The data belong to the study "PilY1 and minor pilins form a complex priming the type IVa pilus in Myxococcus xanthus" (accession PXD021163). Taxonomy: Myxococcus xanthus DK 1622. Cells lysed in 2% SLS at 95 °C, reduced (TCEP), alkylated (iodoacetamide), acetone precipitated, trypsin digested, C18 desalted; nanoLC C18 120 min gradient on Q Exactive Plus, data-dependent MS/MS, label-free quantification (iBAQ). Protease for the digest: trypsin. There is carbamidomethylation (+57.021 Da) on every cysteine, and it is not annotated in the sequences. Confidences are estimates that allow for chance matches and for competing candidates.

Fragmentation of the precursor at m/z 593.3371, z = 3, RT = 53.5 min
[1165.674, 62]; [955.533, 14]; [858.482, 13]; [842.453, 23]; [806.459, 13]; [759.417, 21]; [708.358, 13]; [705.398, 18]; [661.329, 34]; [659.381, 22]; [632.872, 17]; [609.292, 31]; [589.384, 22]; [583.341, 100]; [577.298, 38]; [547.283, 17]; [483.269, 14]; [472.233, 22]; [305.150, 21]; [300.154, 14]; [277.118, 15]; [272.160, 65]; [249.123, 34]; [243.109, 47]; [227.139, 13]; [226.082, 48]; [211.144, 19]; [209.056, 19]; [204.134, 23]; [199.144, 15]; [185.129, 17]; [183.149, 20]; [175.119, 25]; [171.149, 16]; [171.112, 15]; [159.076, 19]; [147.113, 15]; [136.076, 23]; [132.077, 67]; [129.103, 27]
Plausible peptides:
1. NQSALVPILHKPFEGK | almost certain, 99%
Modifications: none
Elemental formula: C82H132N22O22
Calculated monoisotopic mass: 1776.9887 Da
Backbone bonds with an ion: 9 of 15
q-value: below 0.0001
Source protein: DUF4139 domain-containing protein (MXAN_0657, Q1DEJ8)
Protein positions: 375-390
Taxon: Myxococcus xanthus
Order not shown by the fragments: N1-Q2, S3-L5, P7-I8, P12-E14
Ion assignments: 583.341: y10^2+, 272.160: int(SAL), 1165.674: y10, 226.082: b2-17, 243.109: b2, 577.298: y5, 129.103: y1-18, 842.453: y7, 204.134: y2, 589.384: int(PILHK), 705.398: y6, 632.872: y11^2+, 147.113: y1, 955.533: y8
Likely co-fragmented peptide: RPSMHVPDDEFNHFAAATVAR/4 at m/z 592.79, with 175.119: y1, 472.233: b4, 609.292: b5, 659.381: y7, 708.358: b6